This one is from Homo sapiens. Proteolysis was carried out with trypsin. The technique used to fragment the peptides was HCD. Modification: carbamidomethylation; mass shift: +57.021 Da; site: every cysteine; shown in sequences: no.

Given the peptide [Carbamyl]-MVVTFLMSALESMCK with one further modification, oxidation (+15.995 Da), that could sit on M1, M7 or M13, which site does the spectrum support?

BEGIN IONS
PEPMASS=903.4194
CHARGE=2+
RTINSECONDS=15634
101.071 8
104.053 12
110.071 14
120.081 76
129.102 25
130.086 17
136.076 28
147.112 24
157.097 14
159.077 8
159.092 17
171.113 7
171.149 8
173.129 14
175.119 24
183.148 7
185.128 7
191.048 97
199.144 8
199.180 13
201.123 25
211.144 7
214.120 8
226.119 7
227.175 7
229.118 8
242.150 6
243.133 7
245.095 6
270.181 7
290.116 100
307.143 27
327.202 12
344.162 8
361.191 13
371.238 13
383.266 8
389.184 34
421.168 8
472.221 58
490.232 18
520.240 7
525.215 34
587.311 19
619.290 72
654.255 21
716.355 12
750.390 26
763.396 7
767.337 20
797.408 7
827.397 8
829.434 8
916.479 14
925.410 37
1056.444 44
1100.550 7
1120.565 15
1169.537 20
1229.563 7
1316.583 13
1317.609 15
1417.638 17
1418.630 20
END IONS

The signal assigned to b_1+ at 191.048, b_3+ at 389.184 and y_9+ at 1056.444 is compatible with M1 and not with M7. b_1+ at 191.048, y_8+ at 925.410 and y_9+ at 1056.444 can be explained by M1 but not by M13. site: M1 | peptide: [Carbamyl]-M[Oxidation]VVTFLMSALESMCK.

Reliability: very strong, 99%
Ions assigned: immonium M (104.053), immonium F (120.081), y_1-H2O+ (129.102), y_1-NH3+ (130.086), y_1+ (147.112), internal SA (159.077), internal VV-CO (171.149), internal VT-CO (173.129), internal AL (185.128), b_1+ (191.048), internal VV (199.144), internal VT (201.123), b_2-CH4SO+ (226.119), internal LE (243.133), b_2+ (290.116), y_2+ (307.143), a_3+ (361.191), b_3+ (389.184), b_4-H2O+ (472.221), b_4+ (490.232), y_4+ (525.215), b_5-H2O+ (619.290), y_5+ (654.255), b_6+ (750.390), y_6+ (767.337), y_8+ (925.410), y_9+ (1056.444), y_10+ (1169.537), y_12+ (1417.638), y_12+ isotope (1418.630)